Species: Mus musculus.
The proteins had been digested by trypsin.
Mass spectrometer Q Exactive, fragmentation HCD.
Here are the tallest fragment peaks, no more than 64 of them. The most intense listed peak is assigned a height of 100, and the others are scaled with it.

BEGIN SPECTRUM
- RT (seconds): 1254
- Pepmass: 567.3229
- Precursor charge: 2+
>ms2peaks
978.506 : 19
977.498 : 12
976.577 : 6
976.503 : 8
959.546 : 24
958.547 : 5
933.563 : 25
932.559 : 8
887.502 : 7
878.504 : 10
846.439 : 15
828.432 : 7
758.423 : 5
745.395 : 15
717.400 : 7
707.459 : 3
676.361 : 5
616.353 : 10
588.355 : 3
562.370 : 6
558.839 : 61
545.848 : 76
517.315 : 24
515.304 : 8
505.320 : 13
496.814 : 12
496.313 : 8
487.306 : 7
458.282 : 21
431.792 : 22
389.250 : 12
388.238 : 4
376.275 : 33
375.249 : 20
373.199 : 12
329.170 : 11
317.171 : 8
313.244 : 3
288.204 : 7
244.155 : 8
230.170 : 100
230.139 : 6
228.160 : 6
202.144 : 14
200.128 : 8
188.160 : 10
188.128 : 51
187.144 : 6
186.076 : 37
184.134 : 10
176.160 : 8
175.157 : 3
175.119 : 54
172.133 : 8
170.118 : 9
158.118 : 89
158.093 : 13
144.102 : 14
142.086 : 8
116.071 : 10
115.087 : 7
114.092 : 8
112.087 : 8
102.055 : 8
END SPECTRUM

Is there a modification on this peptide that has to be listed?
Affirmative: a TMT 6/10/11-plex tag on the N-terminus and succinylation on K1.

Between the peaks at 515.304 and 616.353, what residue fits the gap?
Between the peaks lies a gap of 101.049, matching threonine (T), for which the residue mass is 101.048.

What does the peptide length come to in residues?
7 residues in total.

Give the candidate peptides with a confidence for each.
[+229.1629]-K[+100.0160]GTETLR, 0.90

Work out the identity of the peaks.
230.170: whole tag | 175.119: y(1) | 458.282: b(1) | 745.395: b(4) | 846.439: b(5) | 158.093: y(1)-NH3 | 373.199: b(4)++ | 389.250: y(3) | 616.353: b(3) | 515.304: b(2) | 102.055: imm. E | 112.087: imm. R-NH3 | 717.400: a(4) | 288.204: y(2) | 487.306: a(2) | 828.432: b(5)-H2O | 676.361: y(6) | 588.355: a(3)

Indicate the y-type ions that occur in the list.
y1, y2, y3 and y6.

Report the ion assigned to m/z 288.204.
m/z 288.204 is identified as y(2), representing the last 2 residues (LR), charge 1+.